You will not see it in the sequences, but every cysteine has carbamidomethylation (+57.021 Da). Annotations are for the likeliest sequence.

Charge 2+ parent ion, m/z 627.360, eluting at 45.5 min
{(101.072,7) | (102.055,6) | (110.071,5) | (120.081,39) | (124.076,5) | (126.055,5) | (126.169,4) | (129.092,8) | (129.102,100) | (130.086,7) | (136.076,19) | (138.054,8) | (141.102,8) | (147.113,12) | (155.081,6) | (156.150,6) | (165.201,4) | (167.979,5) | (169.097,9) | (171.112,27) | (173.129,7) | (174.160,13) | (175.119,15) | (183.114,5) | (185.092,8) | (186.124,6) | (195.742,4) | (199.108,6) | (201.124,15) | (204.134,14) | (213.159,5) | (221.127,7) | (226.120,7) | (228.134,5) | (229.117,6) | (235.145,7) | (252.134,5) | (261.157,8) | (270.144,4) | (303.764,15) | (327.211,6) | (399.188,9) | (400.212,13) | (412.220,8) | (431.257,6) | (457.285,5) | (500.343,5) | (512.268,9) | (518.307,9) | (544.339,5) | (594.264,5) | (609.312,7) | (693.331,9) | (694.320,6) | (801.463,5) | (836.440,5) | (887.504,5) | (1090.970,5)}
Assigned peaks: 147.113 [y1 +K] | 204.134 [y2 +G] | 431.257 [y4 +NI] | 544.339 [y5 +I] | 887.504 [y8 +TEI] | 199.108 [b2 +TP] | 129.102 [y1-H2O] | 130.086 [y1-NH3] | 186.124 [y2-H2O] | 171.112 [a2] | 102.055 [Imm-E]
Interpretation: TPPATEIINIGK
Conf.: fairly high
Other candidates: none in contention
Modifications: none
Chemical formula: C56H96N14O18
Calculated mass: 1252.7027 Da
Matched intensity: 34%
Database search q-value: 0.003
From protein: 26S proteasome non-ATPase regulatory subunit 5 (CG12096, Q9VYG1)
Residues: 377-388
Organism: Drosophila melanogaster
Measured neutral mass: 1252.705 Da

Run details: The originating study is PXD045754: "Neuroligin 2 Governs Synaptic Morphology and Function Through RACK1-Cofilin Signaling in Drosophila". Sample: Drosophila melanogaster. Pull-down of protein complexes from Drosophila adult head lysates with GFP-Trap agarose or GST antibody plus Protein A/G agarose; trypsin digestion; LC-MS/MS on Q Exactive; searched against UniProt Drosophila proteins. Experimental condition: extract: affinity pull-down. Digested with trypsin. Instrument: Q Exactive (fragmentation by HCD).